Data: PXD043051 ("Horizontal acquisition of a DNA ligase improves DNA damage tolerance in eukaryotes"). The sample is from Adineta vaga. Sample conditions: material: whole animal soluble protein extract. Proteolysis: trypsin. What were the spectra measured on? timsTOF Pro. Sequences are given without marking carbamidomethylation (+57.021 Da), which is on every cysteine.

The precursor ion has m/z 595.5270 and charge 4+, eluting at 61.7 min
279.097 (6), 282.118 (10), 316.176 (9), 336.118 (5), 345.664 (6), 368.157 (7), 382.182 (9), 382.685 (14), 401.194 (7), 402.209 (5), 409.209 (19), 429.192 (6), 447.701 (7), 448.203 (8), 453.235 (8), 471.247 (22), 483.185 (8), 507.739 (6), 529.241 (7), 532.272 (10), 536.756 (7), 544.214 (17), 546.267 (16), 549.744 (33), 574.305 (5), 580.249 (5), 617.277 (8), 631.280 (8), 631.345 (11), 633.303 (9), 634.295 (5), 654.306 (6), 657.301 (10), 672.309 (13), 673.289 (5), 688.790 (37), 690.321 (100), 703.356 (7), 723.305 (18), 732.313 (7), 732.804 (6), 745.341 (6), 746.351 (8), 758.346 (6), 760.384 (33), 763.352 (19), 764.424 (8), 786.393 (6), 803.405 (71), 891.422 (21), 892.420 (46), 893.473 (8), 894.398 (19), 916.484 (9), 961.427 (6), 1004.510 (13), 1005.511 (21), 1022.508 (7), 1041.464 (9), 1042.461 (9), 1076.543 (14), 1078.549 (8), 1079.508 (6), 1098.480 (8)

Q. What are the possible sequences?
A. HPVHYEMFGYDSLIGSHFDK
How sure: secure
Could also be: none in contention

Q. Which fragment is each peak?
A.
int(YD): 279.10
int(GSH): 282.12
b3-H2O: 316.18
int(GYD): 336.12
y6++: 345.66
b6++: 382.18
y7++: 402.21
y3: 409.21
b7++: 447.70
b7++ 13C: 448.20
b4-H2O: 453.24
b4: 471.25
int(FGYD): 483.19
y4-NH3: 529.24
y4: 546.27
b9++: 549.74
b10++: 631.28
y5: 633.30
y6-H2O: 672.31
y6-NH3: 673.29
b11++: 688.79
y6: 690.32
b12-H2O++: 723.31
b12++: 732.31
b6-H2O: 745.34
b6: 763.35
y7: 803.41
b7: 894.40
y8: 916.48
b8: 1041.46
b8 13C: 1042.46
b9: 1098.48
Likely interfering peptide: IAIMEVDLER (2+), giving y4 532.27, y5 631.35, y6 760.38, y7 891.42, y8 1004.51